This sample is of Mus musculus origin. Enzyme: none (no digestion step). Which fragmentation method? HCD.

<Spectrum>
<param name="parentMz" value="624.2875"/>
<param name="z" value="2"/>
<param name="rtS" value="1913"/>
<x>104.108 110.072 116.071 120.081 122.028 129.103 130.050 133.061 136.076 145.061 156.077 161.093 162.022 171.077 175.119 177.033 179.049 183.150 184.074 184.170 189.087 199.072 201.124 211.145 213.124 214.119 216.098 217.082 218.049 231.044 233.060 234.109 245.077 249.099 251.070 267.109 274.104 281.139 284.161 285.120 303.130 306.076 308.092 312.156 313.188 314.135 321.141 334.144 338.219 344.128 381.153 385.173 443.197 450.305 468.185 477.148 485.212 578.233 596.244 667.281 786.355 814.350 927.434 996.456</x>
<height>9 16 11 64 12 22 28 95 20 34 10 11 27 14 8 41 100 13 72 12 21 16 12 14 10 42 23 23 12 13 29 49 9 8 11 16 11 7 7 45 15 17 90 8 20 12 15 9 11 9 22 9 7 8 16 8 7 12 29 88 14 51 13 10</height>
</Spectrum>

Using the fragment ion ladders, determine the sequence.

Converting the precursor at m/z 624.2875 (2+) to neutral mass gives 1246.560 Da.

In the y series, reading runs from the C-terminus and begins at water plus a proton (19.018):
y1 133.061: +114.043 = N
y2 234.109: +101.048 = T
y3 321.141: +87.032 = S
Delta mass, final y ion to intact peptide (MH+): 926.43 = an unassigned stretch

b-ion series, N-terminus onward, starting at 1.007 (a proton):
b1 130.050: +129.043 = tentatively E
b2 267.109: +137.059 = H
b3 381.153: +114.044 = N
b4 468.185: +87.032 = S
b5 596.244: +128.059 = Q
b6 667.281: +71.037 = A
b7 814.350: +147.069 = F
b8 927.434: +113.084 = L/I
Delta (MH+ - H2O - last b): 302.12 = an unassigned stretch

Sequence with mass gaps: <129.043>HNSQAFLSTN. L is written for L/I.

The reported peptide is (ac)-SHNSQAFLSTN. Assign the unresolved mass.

Gap 129.043 -> (ac)-S (129.043)
Whole peptide: calculated 1246.558 Da, measured 1246.560.

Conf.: 99%
Labelled peaks:
133.061: y1
667.281: b6
120.081: imm. F
814.350: b7
234.109: y2
596.244: b5
130.050: b1
216.098: y2-H2O
217.082: y2-NH3
381.153: b3
189.087: int ST
267.109: b2
468.185: b4
110.072: imm. H
321.141: y3
303.130: y3-H2O
786.355: a7
171.077: int ST-H2O
927.434: b8
578.233: b5-H2O
201.124: int LS
161.093: int ST-CO
996.456: b9-H2O
334.144: b6++
249.099: b2-H2O